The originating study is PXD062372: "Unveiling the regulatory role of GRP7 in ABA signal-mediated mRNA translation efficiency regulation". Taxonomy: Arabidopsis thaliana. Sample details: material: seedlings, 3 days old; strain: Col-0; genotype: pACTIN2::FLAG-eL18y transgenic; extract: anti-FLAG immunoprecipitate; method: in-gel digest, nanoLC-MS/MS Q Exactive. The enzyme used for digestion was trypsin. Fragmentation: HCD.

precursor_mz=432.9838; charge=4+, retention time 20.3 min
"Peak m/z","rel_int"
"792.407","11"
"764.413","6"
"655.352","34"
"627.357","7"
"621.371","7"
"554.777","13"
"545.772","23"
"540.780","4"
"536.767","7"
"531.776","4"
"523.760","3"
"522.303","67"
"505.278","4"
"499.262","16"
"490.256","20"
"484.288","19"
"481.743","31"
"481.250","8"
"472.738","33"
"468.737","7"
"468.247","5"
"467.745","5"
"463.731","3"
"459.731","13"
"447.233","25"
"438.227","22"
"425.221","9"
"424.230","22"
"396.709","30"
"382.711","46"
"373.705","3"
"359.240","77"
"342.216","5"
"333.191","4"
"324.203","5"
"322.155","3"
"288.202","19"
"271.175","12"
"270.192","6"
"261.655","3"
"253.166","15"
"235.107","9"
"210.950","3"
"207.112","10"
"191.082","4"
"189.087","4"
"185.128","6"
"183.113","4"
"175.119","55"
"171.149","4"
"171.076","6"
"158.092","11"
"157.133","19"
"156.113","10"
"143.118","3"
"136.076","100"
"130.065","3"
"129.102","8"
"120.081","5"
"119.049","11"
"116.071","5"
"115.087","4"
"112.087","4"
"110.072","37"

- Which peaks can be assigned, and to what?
  110.072 imm. H
112.087 imm. R-NH3
136.076 imm. Y
157.133 int AI-CO
158.092 y1-NH3
171.076 int TS-H2O
175.119 y1
185.128 int AI
189.087 int TS
207.112 int YA-CO
235.107 int YA
253.166 b2-NH3
261.655 y4 2+
270.192 b2
271.175 y2-NH3
288.202 y2
342.216 y3-NH3
359.240 y3
396.709 b8 2+
438.227 b9-H2O 2+
447.233 b9 2+
481.743 b10-H2O 2+
484.288 b4
505.278 y4-NH3
522.303 y4
545.772 b11-H2O 2+
554.777 b11 2+
621.371 y5
627.357 a7
655.352 b7
764.413 a8
792.407 b8

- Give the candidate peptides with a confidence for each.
  IRVN[Deamidated]GGGHTSQVYAIR, high

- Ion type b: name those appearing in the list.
  b2, b4, b7, b8, b9 and b11.

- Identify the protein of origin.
  Small ribosomal subunit protein uS9z (RPS16A, Q9SK22), residues 70 to 85 (not unique: other genes encoding it, 3).

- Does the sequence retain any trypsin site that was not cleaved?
  Missed after R2; count 1.

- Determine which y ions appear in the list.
  y1, y2, y3, y4 and y5.